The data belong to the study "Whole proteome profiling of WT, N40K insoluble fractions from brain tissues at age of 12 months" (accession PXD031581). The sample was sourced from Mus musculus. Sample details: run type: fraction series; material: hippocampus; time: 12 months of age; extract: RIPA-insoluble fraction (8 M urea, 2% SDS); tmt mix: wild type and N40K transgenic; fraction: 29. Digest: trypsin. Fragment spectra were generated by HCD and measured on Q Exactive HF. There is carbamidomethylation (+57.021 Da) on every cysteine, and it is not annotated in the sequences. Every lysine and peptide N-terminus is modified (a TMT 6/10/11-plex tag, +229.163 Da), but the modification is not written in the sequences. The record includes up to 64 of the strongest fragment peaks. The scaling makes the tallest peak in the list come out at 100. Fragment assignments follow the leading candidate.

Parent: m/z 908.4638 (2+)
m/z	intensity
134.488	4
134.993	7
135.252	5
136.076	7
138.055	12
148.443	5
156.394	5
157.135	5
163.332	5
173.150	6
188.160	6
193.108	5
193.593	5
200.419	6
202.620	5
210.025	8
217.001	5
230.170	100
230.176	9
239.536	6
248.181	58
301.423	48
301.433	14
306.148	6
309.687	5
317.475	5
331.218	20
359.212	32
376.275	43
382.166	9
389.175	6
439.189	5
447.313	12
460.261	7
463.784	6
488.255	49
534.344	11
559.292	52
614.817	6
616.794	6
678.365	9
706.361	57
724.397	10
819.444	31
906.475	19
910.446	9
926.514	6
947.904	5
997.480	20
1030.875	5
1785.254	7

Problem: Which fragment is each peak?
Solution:
y1	376.275
y2	447.313
y3	534.344
y6	910.446
y7	997.480
b1	359.212
b2	488.255
b3	559.292
b4	706.361
b5	819.444
b6	906.475
a1	331.218
a2	460.261
a4	678.365
cleaved tag	230.170

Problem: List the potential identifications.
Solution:
1. EEAFISSCESAK (very high, 99%)

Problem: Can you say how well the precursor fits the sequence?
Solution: Taking 908.4636 as the calculated m/z, the error equals +0.2 ppm.

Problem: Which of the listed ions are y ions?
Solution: y1, y2, y3, y6 and y7.